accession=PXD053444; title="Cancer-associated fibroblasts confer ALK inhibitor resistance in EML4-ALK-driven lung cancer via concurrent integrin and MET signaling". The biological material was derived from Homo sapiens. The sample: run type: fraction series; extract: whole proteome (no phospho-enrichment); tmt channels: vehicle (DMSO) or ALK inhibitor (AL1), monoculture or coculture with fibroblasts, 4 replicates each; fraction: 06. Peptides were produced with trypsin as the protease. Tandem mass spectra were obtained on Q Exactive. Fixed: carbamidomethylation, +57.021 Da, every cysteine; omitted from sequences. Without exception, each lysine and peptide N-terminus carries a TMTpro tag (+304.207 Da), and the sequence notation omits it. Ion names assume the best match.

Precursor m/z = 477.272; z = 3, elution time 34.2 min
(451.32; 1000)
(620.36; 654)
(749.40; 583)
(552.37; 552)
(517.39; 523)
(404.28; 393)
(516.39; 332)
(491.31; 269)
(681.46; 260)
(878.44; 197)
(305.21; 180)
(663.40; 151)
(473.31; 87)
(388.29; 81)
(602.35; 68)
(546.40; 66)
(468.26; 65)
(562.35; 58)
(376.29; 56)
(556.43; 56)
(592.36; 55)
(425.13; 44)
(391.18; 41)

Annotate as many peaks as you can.
y1 +K at 451.32; y2 +T at 552.37; b1 +V at 404.28; b2 +S at 491.31; b3 +E at 620.36; b4 +E at 749.40; b5 +E at 878.44; y3-H2O at 663.40; b2-H2O at 473.31; b3-H2O at 602.35; a1 at 376.29; a3 at 592.36; cleaved tag at 305.21

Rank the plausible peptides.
{"VSEEETK": "99%"}

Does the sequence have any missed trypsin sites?
None present.

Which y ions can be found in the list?
y1 and y2.

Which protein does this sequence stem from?
Protein NOXP20 (FAM114A1, Q8IWE2), residues 410 to 416.

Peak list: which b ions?
b1, b2, b3, b4 and b5.